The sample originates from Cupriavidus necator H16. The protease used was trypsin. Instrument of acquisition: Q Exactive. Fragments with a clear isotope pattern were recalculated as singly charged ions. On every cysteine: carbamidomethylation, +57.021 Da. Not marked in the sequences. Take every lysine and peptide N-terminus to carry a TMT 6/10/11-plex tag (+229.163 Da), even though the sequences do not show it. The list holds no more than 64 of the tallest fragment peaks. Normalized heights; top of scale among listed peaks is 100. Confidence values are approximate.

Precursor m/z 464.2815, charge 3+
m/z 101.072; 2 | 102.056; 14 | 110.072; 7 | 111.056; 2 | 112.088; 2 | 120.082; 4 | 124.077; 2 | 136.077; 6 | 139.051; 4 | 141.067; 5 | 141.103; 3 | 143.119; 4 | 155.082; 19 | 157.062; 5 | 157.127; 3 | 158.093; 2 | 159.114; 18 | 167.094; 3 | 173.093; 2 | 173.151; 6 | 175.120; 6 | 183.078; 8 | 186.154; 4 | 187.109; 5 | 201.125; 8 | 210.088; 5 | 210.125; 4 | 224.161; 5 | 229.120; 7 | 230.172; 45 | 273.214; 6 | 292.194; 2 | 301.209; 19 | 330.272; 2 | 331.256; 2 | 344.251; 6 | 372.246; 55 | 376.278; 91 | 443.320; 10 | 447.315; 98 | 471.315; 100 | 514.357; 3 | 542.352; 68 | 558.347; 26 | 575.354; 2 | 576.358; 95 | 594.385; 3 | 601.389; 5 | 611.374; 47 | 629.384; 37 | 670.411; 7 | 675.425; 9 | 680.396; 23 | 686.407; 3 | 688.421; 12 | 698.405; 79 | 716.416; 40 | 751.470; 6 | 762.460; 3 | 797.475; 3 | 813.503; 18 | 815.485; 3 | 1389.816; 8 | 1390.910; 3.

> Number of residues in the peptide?
10 residues long.

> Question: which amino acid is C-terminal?
That is lysine (K).

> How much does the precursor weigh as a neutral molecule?
Using (m/z − 1.00728) × 3, the mass is 1389.823 Da.

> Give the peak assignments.
102.06: imm E; 159.11: internal SV-28; 187.11: internal SV; 201.13: internal VE-28; 224.16: y2^2; 229.12: internal VE; 230.17: tag ion; 273.21: a1; 301.21: b1; 344.25: a2; 372.25: b2; 376.28: y1; 443.32: a3; 447.32: y2; 471.32: b3; 514.36: a4; 542.35: b4; 558.35: y3-18; 576.36: y3; 601.39: a5; 611.37: b5-18; 629.38: b5; 675.43: y4; 688.42: a6; 698.41: b6-18; 716.42: b6; 762.46: y5; 797.48: b7-18; 815.49: b7

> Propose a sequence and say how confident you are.
1. AAVASSVEAK, 99%

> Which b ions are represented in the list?
b1, b2, b3, b4, b5, b6 and b7.

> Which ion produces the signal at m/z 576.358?
It is y3 at m/z 576.358: the last 3 residues (EAK), charge 1+.

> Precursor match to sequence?
The theoretical m/z is 464.2817, which gives an error of -0.5 ppm.